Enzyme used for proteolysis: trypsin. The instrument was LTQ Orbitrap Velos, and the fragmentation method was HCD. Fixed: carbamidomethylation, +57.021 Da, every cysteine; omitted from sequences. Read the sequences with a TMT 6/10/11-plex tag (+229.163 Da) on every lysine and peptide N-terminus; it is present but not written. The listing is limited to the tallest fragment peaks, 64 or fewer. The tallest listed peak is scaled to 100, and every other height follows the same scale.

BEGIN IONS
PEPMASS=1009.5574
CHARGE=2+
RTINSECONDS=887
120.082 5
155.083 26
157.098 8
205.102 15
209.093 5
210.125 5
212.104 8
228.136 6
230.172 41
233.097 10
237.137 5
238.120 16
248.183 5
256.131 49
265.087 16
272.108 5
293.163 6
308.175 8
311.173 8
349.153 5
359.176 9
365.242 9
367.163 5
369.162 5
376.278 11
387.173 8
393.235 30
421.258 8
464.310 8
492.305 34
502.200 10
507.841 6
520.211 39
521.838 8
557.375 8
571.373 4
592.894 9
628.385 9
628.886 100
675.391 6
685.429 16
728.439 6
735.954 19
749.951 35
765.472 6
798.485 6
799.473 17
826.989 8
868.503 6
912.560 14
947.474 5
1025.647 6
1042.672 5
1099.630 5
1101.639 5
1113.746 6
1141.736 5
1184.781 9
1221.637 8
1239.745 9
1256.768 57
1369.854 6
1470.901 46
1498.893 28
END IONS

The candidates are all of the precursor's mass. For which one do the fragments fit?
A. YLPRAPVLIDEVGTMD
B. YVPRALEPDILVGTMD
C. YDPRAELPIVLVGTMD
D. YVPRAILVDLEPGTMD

Candidate D, YVPRAILVDLEPGTMD.

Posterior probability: 0.99
Explained peaks:
155.08	PG internal
205.10	TM-CO internal
230.17	intact tag
233.10	TM internal
238.12	PGT-H2O internal
256.13	PGT internal
265.09	y2
365.24	a1
387.17	PGTM internal
393.24	b1
464.31	a2
492.31	b2
502.20	y5-H2O
520.21	y5
571.37	b8++
628.89	b9++
685.43	b10++
728.44	b4-NH3
749.95	b11++
798.49	b12++
799.47	b5-NH3
826.99	b13++
868.50	b14-H2O++
912.56	b6-NH3
1025.65	b7-NH3
1042.67	b7
1113.75	a8
1141.74	b8
1239.75	b9-NH3
1256.77	b9
1369.85	b10
1470.90	a11
1498.89	b11